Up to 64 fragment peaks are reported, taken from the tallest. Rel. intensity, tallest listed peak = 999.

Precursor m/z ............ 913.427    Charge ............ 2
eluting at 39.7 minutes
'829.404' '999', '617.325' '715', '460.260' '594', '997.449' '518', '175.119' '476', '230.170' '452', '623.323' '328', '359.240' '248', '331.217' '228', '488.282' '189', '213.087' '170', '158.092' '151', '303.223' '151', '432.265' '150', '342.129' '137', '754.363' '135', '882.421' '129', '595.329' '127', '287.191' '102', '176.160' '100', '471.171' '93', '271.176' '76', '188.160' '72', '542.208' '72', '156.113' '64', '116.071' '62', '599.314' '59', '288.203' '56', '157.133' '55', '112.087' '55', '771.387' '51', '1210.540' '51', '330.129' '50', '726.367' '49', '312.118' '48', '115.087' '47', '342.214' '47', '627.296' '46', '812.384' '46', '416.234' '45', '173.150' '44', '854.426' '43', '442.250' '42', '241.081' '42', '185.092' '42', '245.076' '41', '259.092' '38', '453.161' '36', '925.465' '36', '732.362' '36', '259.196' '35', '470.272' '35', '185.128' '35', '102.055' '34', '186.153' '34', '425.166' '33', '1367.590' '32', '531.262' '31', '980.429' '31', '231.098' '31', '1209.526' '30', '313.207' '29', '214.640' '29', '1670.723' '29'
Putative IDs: {"(tmt)-TEYMQDPDEEALR": "near certain, 99%"}
PTMs: a TMT 6/10/11-plex tag on the N-terminus; Calculated monoisotopic mass: 1824.8403 Da; Cleavages seen: 11 of 12; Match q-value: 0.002; Protein: LIM domain-binding protein 3 (Ldb3, Q9JKS4); Observed mass: 1824.839 Da; Peptide ends: one end was not made by the enzyme; Residues whose order the peaks leave open: P7-D8
Peak annotations:
- 829.40: y7
- 617.33: y5
- 460.26: b2
- 997.45: b6
- 175.12: y1
- 230.17: cleaved tag
- 623.32: b3
- 359.24: y3
- 331.22: b1
- 488.28: y4
- 213.09: internal DP
- 158.09: y1-NH3
- 303.22: a1
- 432.27: a2
- 342.13: internal PDE
- 754.36: b4
- 882.42: b5
- 595.33: a3
- 471.17: internal PDEE
- 271.18: y2-NH3
- 542.21: internal PDEEA
- 599.31: y5-H2O
- 288.20: y2
- 157.13: internal AL-CO
- 112.09: imm. R-NH3
- 330.13: internal EEA
- 726.37: a4
- 312.12: internal EEA-H2O
- 342.21: y3-NH3
- 812.38: y7-NH3
- 854.43: a5
- 442.25: b2-H2O
- 241.08: internal EE-H2O
- 185.09: internal DP-CO
- 245.08: internal DE
- 259.09: internal EE
- 470.27: y4-H2O
- 185.13: internal AL
- 102.06: imm. E
- 980.43: b6-NH3
- 231.10: internal EE-CO
- 1209.53: b8

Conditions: The sample originates from Mus musculus. Sample conditions: strain: C57BL/6 background; material: tibialis anterior muscle; health: mixed: healthy and Duchenne muscular dystrophy models; time: 16 weeks of age; multiplexed genotypes: wild type, mdx, mdx52 (3 mice each); fraction: IEF fraction 07. Proteolysis: trypsin. Peptides were fragmented with HCD and the spectra were recorded on Q Exactive.